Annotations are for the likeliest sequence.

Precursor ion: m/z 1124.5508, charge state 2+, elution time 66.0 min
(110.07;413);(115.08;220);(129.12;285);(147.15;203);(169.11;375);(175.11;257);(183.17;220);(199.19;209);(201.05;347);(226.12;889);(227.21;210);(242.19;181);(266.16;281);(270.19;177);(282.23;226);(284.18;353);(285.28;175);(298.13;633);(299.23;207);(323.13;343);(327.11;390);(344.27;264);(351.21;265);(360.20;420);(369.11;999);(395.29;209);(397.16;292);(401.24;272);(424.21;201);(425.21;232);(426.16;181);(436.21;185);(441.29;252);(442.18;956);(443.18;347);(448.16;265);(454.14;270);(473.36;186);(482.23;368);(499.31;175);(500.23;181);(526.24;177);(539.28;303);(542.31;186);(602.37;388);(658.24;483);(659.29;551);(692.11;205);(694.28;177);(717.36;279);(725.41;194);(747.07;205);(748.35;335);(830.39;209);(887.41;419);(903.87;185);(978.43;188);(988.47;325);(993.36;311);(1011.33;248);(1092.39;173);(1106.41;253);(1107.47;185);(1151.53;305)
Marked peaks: 147.15 y1 | 360.20 y3 | 473.36 y4 | 602.37 y5 | 830.39 y7 | 887.41 y8 | 988.47 y9 | 1151.53 y10 | 169.11 b2 | 298.13 b3 | 369.11 b4 | 482.23 b5 | 539.28 b6 | 129.12 y1-H2O | 351.21 b4-H2O | 270.19 a3 | 454.14 a5 | 717.36 y6 or b8-H2O
Leading candidate: (pyro)-QGEALGPVM(ox)SQYTGIDEIGRK, probability 0.99
Modified residues: cyclisation to pyroglutamate on the N-terminus and oxidation on M9
Monoisotopic mass: 2247.0841 Da
Share of listed intensity explained: 33%
Backbone bonds with an ion: 13 of 20
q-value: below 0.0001
Precursor neutral mass: 2247.087 Da
Order not fixed by the main ion series: Q1-G2, P7-Q11, I15-D16, G19-R20

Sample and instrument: Proteolysis was carried out with trypsin. The peptides were measured on Orbitrap Fusion Lumos. Low-resolution MS/MS; allow 0.5 m/z on fragment masses.